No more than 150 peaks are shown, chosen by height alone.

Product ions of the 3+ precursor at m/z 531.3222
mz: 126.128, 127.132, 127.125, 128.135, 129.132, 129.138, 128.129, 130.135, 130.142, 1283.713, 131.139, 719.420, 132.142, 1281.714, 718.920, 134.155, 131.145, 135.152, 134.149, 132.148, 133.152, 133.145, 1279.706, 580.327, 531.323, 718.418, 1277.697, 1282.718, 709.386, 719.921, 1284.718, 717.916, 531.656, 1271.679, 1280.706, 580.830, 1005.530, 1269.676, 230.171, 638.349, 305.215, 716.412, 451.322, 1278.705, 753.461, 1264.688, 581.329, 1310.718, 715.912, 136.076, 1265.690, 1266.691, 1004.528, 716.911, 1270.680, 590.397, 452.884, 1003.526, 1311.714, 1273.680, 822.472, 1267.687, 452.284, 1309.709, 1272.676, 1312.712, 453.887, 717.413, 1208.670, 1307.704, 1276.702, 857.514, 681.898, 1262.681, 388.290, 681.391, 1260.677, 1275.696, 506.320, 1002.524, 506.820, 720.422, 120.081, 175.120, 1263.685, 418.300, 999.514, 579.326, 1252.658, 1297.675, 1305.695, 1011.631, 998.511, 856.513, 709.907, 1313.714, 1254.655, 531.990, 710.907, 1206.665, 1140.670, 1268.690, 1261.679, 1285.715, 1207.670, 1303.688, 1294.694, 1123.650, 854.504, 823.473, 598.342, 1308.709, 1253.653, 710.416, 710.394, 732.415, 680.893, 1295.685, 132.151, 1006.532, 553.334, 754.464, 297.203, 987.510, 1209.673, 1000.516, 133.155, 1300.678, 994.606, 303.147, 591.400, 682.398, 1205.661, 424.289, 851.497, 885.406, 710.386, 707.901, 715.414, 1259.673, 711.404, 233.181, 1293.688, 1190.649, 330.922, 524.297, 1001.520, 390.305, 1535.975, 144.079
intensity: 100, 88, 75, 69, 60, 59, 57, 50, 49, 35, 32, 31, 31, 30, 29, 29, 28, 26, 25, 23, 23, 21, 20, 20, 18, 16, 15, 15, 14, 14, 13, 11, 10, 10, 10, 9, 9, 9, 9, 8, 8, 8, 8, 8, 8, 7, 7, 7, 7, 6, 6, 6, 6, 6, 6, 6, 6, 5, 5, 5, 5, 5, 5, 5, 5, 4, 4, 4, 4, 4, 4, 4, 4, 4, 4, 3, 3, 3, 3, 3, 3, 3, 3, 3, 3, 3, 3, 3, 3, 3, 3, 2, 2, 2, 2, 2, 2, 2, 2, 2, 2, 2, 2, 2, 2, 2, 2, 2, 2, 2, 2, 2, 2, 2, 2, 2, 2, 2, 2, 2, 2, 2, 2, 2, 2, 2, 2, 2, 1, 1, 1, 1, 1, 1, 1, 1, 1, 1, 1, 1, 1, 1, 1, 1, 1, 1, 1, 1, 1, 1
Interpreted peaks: 126.128 reporter ion, 127.132 reporter ion, 127.125 reporter ion, 128.135 reporter ion, 129.132 reporter ion, 129.138 reporter ion, 128.129 reporter ion, 130.135 reporter ion, 130.142 reporter ion, 131.139 reporter ion, 132.142 reporter ion, 134.155 reporter ion, 131.145 reporter ion, 135.152 reporter ion, 134.149 reporter ion, 132.148 reporter ion, 133.152 reporter ion, 133.145 reporter ion, 531.323 precursor+++, 709.386 b4, 531.656 precursor+++ isotope, 638.349 b3, 305.215 cleaved tag, 451.322 y1, 753.461 y3-NH3, 136.076 imm Y, 590.397 y2-NH3, 822.472 b5, 452.284 b1, 681.391 a4, 506.320 y6++, 506.820 y6++ isotope, 120.081 imm F, 1011.631 y6, 531.990 precursor+++ 2nd isotope, 1140.670 y7, 1123.650 y7-NH3, 823.473 b5 isotope, 710.394 b4 isotope, 132.151 reporter ion, 553.334 a2, 754.464 y3-NH3 isotope, 133.155 reporter ion, 994.606 y6-NH3, 591.400 y2-NH3 isotope, 682.398 a4 isotope, 424.289 a1, 710.386 b4 isotope, 711.404 b4 2nd isotope
Sequence: (tmtpro)-FEGAIYRK(tmtpro)
Match probability: 0.99
Modified residues: a TMTpro tag on the N-terminus and a TMTpro tag on K8; Formula: C62[13C]14H120N14[15N]4O18; Theoretical neutral mass: 1590.9379 Da; Bond coverage: 6 of 7; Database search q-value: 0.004; Order taken from the database: Y6-R7

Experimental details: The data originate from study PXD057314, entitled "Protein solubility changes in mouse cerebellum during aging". Species: Mus musculus. Experimental condition: run type: fraction series; material: cerebellum; fraction: 20. Peptides were generated by digestion with trypsin. Spectra from Orbitrap Exploris 480, fragmentation method HCD.